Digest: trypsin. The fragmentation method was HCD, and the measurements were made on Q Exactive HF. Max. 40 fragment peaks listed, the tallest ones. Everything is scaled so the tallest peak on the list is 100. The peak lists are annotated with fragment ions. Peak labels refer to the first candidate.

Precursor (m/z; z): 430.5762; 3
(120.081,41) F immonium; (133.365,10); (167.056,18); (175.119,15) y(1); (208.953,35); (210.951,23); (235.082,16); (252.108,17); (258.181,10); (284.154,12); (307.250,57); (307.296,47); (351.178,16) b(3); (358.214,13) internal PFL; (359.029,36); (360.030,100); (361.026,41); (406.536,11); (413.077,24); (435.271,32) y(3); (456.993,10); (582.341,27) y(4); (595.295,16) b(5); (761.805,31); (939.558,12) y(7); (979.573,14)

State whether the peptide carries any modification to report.
No, nothing to report.

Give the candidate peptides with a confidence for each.
VNHPFLFFIR, probability 0.99

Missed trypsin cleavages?
None.

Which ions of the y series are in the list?
y1, y3, y4 and y7.

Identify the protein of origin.
Putative tick serpins 10 (V5H7A1), residues 370 to 379.